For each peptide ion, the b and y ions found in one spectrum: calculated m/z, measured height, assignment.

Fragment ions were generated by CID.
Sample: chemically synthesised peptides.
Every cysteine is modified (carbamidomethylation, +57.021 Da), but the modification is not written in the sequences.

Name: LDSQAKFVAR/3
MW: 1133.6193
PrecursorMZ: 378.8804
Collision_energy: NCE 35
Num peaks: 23
173.116 4 y3(2+)
175.119 5 y1
229.118 153 b2
246.156 67 y2
310.698 12 y5(2+)
316.150 4 b3
322.174 13 b6(2+)
345.224 42 y3
346.216 32 y6(2+)
395.708 7 b7(2+)
410.245 9 y7(2+)
445.243 25 b8(2+)
453.761 999 y8(2+)
480.761 1 b9(2+)
492.293 58 y4
511.275 973 y9(2+)
515.246 15 b5
620.388 4 y5
643.341 7 b6
691.425 9 y6
790.409 3 b7
819.484 1 y7
906.516 1 y8

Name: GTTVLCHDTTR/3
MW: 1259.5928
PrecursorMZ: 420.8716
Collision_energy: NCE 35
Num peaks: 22
159.076 101 b2
175.119 7 y1
189.111 1 y3(2+)
260.124 13 b3
276.167 7 y2
315.154 28 y5(2+)
359.193 66 b4
377.214 55 y3
385.187 19 b7(2+)
395.169 212 y6(2+)
442.700 6 b8(2+)
451.711 553 y7(2+)
472.277 43 b5
492.241 42 y4
493.224 14 b9(2+)
501.245 283 y8(2+)
543.748 11 b10(2+)
551.769 999 y9(2+)
629.300 19 y5
632.307 5 b6
789.331 2 y6
884.393 1 b8

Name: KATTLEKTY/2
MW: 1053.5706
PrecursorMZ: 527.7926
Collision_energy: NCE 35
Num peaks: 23
182.081 217 y1
200.139 84 b2
258.163 21 b5(2+)
270.637 5 y4(2+)
283.129 511 y2
301.187 46 b3
322.684 4 b6(2+)
327.179 5 y5(2+)
386.732 14 b7(2+)
402.235 20 b4
411.224 266 y3
428.227 358 y7(2+)
437.256 786 b8(2+)
463.745 24 y8(2+)
515.319 112 b5
540.266 307 y4
644.361 290 b6
653.350 104 y5
754.398 236 y6
772.456 999 b7
855.446 360 y7
873.504 81 b8
926.483 421 y8

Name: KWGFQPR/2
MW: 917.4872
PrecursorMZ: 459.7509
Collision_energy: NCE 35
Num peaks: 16
175.119 22 y1
260.139 3 b4(2+)
272.172 42 y2
274.153 39 y4(2+)
315.182 44 b2
324.169 3 b5(2+)
372.203 12 b3
372.695 5 b6(2+)
395.703 63 y6(2+)
400.230 31 y3
519.271 13 b4
547.299 41 y4
604.320 602 y5
647.330 21 b5
744.383 13 b6
790.399 999 y6

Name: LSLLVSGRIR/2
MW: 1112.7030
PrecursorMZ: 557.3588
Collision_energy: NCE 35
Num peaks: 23
175.119 253 y1
201.123 112 b2
288.203 101 y2
294.682 32 y5(2+)
314.207 345 b3
344.217 110 y6(2+)
400.759 278 y7(2+)
427.292 214 b4
444.304 47 y3
457.301 364 y8(2+)
470.303 16 b9(2+)
500.817 310 y9(2+)
501.326 371 y4
526.360 116 b5
588.358 593 y5
613.392 20 b6
670.413 999 b7
687.426 611 y6
800.510 226 y7
826.515 286 b8
913.594 54 y8
939.599 438 b9
1000.626 20 y9

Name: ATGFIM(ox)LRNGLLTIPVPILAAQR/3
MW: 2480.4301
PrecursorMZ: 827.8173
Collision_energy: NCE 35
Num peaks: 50
223.130 1 y4(2+)
303.178 1 y2
336.214 2 y6(2+)
374.215 7 y3
377.182 1 b4
384.740 13 y7(2+)
434.274 1 y8(2+)
445.252 6 y4
482.801 48 y9(2+)
490.266 4 b5
539.279 18 b10(2+)
539.343 18 y10(2+)
558.336 14 y5
589.866 6 y11(2+)
595.821 16 b11(2+)
637.301 28 b6
646.408 14 y12(2+)
652.363 45 b12(2+)
671.420 5 y6
702.887 146 b13(2+)
702.951 146 y13(2+)
731.461 49 y14(2+)
750.385 994 b7
759.429 444 b14(2+)
768.473 81 y7
857.490 36 b16(2+)
866.533 11 y16(2+)
867.541 27 y8
906.487 31 b8
962.558 8 b18(2+)
964.594 999 y9
996.593 26 y18(2+)
1019.100 8 b19(2+)
1020.530 9 b9
1053.135 15 y19(2+)
1077.551 25 b10
1077.678 25 y10
1090.137 11 b21(2+)
1154.167 6 b22(2+)
1155.180 6 y21(2+)
1178.726 18 y11
1190.635 8 b11
1205.704 1 y22(2+)
1291.810 4 y12
1303.719 6 b12
1404.767 8 b13
1404.894 8 y13
1461.915 1 y14
1517.851 23 b14
1713.972 1 b16

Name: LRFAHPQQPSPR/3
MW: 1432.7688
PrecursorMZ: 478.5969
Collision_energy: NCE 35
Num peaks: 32
175.119 7 y1
180.106 3 y3(2+)
209.134 5 b3(2+)
228.632 10 y4(2+)
270.192 7 b2
272.172 16 y2
292.661 2 y5(2+)
313.182 43 b5(2+)
356.690 11 y6(2+)
359.204 13 y3
361.708 20 b6(2+)
405.217 999 y7(2+)
417.261 10 b3
425.738 123 b7(2+)
456.257 378 y4
473.746 2 y8(2+)
488.298 22 b4
489.767 69 b8(2+)
509.265 2 y9(2+)
538.293 5 b9(2+)
581.809 39 b10(2+)
582.799 36 y10(2+)
584.315 274 y5
625.357 901 b5
630.336 3 b11(2+)
660.850 7 y11(2+)
712.374 42 y6
722.410 5 b6
809.426 48 y7
850.468 11 b7
946.485 1 y8
978.527 4 b8

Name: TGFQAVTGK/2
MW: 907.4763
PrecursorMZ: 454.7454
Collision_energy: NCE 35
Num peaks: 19
147.113 22 y1
159.076 129 b2
204.134 143 y2
238.147 1 y5(2+)
302.177 15 y6(2+)
305.182 578 y3
306.145 338 b3
375.711 999 y7(2+)
404.222 350 y8(2+)
404.250 350 y4
434.203 176 b4
475.287 715 y5
505.241 132 b5
603.346 897 y6
604.309 469 b6
705.357 67 b7
750.414 468 y7
762.378 14 b8
807.436 152 y8

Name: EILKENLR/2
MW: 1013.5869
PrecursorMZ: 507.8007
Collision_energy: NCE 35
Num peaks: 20
175.119 73 y1
243.134 240 b2
266.148 32 y4(2+)
288.203 58 y2
307.181 1 b5(2+)
330.195 240 y5(2+)
356.218 46 b3
364.203 1 b6(2+)
386.737 905 y6(2+)
402.246 321 y3
420.745 5 b7(2+)
443.279 286 y7(2+)
484.313 37 b4
531.289 999 y4
613.356 46 b5
659.383 738 y5
727.398 10 b6
772.468 681 y6
840.483 46 b7
885.552 3 y7

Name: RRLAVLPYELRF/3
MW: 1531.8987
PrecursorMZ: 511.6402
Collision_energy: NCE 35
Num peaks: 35
157.108 13 b2(2+)
166.086 20 y1
213.650 13 b3(2+)
218.139 1 y3(2+)
249.169 59 b4(2+)
298.703 156 b5(2+)
313.210 18 b2
322.187 11 y2
355.245 352 b6(2+)
364.192 15 y5(2+)
403.772 94 b7(2+)
412.719 350 y6(2+)
426.294 6 b3
435.271 656 y3
469.261 52 y7(2+)
485.303 128 b8(2+)
497.331 32 b4
518.795 1 y8(2+)
549.825 999 b9(2+)
554.313 12 y9(2+)
564.314 135 y4
596.399 89 b5
606.367 97 b10(2+)
684.417 26 b11(2+)
688.906 12 y11(2+)
709.483 98 b6
727.377 143 y5
806.536 6 b7
824.430 411 y6
937.514 37 y7
969.599 2 b8
1036.583 8 y8
1098.642 2 b9
1107.620 10 y9
1220.704 4 y10